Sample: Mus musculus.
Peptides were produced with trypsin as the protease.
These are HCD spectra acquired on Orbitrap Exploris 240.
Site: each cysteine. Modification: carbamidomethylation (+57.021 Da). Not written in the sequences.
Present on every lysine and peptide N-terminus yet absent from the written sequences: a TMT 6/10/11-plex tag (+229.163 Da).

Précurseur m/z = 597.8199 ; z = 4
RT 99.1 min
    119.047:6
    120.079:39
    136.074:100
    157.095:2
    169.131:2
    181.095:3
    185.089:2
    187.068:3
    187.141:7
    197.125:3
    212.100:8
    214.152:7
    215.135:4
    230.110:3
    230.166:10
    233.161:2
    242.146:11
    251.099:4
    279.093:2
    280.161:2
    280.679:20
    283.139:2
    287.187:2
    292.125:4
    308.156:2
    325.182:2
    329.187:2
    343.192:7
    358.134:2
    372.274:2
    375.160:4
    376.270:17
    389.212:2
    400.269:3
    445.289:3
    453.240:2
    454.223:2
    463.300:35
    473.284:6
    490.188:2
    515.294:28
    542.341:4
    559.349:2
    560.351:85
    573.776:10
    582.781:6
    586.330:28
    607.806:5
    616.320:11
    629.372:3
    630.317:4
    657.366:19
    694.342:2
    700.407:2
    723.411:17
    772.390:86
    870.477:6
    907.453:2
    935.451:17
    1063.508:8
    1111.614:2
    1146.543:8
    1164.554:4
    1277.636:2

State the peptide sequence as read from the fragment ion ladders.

The 4+ precursor at m/z 597.8199 corresponds to a neutral mass of 2387.250 Da.

Start at 19.018 (water plus a proton) and follow the y series from the C-terminus:
y1 376.270: +357.252 = K(+229.16)
y2 463.300: +87.030 = S
y3 560.351: +97.051 = P
y4 723.411: +163.060 = Y
y5 870.477: +147.066 = F
y7 1111.614: +241.137 = a gap (could be L/I + Q, in either order)
Final y -> MH+: 1276.64 = a gap that this step does not resolve

b series (read from the N-terminus; start 1.007, a proton):
b1 287.187: +286.180 = G with the terminal +229.16
b2 400.269: +113.082 = L/I
b3 515.294: +115.025 = D
b4 586.330: +71.036 = A
b5 657.366: +71.036 = A
b6 772.390: +115.024 = D
b7 935.451: +163.061 = Y
b8 1063.508: +128.057 = Q
b9 1164.554: +101.046 = T
b10 1277.636: +113.082 = L/I

Sequence with mass gaps: GLDAADYQTL[241.137]FYPSK. Mass does not tell L from I, so L stands for either.

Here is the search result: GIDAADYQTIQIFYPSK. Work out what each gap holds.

Gap 241.137 -> QI (241.143)
The peptide's calculated mass is 2387.278 Da.

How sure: 99%
Ion assignments: imm F 120.079, imm Y 136.074, internal PS-28 157.095, internal PS 185.089, internal DA 187.068, internal TI-28 187.141, internal TI-18 197.125, internal QT-18 212.100, internal IQ-28 214.152, internal TI 215.135, internal QT 230.110, cleaved tag 230.166, internal IQ 242.146, internal DY-28 251.099, internal DY 279.093, y3^2 280.679, b1 287.187, internal YQ 292.125, internal QTI-18 325.182, internal QTI 343.192, a2 372.274, y1 376.270, internal QIF 389.212, b2 400.269, y2-18 445.289, y2 463.300, b3 515.294, y3-18 542.341, y3 560.351, b4 586.330, a5 629.372, b5 657.366, y4 723.411, b6 772.390, y5 870.477, a7 907.453, b7 935.451, b8 1063.508, y7 1111.614, b9-18 1146.543, b9 1164.554, b10 1277.636